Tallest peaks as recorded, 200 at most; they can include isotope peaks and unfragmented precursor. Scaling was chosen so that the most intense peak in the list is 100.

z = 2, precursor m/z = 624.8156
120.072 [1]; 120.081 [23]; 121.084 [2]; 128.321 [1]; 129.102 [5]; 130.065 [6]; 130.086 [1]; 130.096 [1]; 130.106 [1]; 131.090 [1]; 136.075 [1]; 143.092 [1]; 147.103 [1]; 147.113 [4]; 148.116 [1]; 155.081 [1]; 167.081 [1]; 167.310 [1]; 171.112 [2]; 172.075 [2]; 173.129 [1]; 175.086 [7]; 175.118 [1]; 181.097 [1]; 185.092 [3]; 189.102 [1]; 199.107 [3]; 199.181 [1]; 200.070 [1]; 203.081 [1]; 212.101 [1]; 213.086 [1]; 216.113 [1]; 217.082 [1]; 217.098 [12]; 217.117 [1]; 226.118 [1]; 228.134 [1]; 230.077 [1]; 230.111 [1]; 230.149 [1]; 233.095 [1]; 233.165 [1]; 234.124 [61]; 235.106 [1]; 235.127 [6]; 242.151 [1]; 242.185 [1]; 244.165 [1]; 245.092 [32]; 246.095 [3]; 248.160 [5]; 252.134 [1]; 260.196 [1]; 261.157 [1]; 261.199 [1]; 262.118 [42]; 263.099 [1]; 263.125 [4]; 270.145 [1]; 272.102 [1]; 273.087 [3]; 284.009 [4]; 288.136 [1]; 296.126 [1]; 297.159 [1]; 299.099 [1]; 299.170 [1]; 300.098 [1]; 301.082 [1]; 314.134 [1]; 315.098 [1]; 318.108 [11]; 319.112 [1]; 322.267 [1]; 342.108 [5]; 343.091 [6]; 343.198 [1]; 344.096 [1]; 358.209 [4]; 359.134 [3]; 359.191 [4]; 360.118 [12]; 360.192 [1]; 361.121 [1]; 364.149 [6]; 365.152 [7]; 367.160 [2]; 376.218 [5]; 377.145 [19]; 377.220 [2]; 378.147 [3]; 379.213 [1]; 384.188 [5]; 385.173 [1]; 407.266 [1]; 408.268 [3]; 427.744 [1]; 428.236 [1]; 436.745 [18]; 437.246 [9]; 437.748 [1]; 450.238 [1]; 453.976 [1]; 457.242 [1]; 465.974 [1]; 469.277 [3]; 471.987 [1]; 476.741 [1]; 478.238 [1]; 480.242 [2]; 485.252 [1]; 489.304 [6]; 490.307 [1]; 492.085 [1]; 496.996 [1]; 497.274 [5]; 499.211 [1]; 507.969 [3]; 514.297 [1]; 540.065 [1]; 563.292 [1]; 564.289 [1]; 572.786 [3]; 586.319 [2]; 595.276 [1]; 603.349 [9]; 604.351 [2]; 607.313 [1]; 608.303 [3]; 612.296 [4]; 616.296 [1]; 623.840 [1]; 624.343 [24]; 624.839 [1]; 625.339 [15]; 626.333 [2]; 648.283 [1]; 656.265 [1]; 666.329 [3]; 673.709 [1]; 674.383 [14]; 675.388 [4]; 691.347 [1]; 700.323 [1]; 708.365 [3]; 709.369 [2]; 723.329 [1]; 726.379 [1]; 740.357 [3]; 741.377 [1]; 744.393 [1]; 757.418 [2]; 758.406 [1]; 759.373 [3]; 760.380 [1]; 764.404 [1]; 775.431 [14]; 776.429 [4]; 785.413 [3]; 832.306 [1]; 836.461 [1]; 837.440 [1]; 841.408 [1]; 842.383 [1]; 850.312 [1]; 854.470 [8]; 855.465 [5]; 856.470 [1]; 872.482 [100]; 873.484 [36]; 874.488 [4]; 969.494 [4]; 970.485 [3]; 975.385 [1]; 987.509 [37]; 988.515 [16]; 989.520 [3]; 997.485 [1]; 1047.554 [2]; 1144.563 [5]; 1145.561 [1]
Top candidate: NFDPTANLQTK
Match confidence: 99%
Calculated monoisotopic mass: 1247.6146 Da
Precursor error: +1.6 ppm
Intensity explained: 72%
Bond coverage: 9 of 10
Taxon: Homo sapiens
Peak labels:
120.081 → Imm-F
121.084 → Imm-F isotope
129.102 → y1-H2O
130.086 → y1-NH3
147.113 → y1
148.116 → y1 isotope
171.112 → int(PT-CO)
181.097 → int(PT-H2O)
185.092 → int(DP-CO)
199.107 → int(PT)
212.101 → int(QT-H2O)
213.086 → int(DP)
228.134 → int(NL)
230.111 → int(QT)
230.149 → y2-H2O
234.124 → a2
235.127 → a2 isotope
242.151 → int(LQ)
245.092 → b2-NH3
246.095 → b2-NH3 isotope
248.160 → y2
252.134 → int(PTA-H2O)
262.118 → b2
263.125 → b2 isotope
270.145 → int(PTA)
296.126 → int(DPT-H2O)
299.170 → int(ANL)
314.134 → int(DPT)
343.198 → int(LQT)
358.209 → y3-H2O
359.134 → b3-H2O
359.191 → y3-NH3
360.118 → b3-NH3
360.192 → y3-NH3 isotope
361.121 → b3-NH3 isotope
376.218 → y3
377.145 → b3
377.220 → y3 isotope
378.147 → b3 isotope
379.213 → y7-H2O 2+
384.188 → int(PTAN)
385.173 → int(DPTA)
427.744 → y8-H2O 2+
428.236 → y8-NH3 2+
436.745 → y8 2+
437.246 → y8 2+ isotope
437.748 → y8 2+ 2nd isotope
457.242 → int(NLQT)
485.252 → y9-H2O 2+
489.304 → y4
490.307 → y4 isotope
497.274 → int(PTANL)
586.319 → y5-NH3
603.349 → y5
604.351 → y5 isotope
616.296 → parent-NH3 2+
674.383 → y6
675.388 → y6 isotope
757.418 → y7-H2O
758.406 → y7-NH3
775.431 → y7
776.429 → y7 isotope
854.470 → y8-H2O
872.482 → y8
873.484 → y8 isotope
874.488 → y8 2nd isotope
969.494 → y9-H2O
970.485 → y9-NH3
987.509 → y9
988.515 → y9 isotope
989.520 → y9 2nd isotope

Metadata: The sample analysed here came from Homo sapiens. Fragmented using HCD.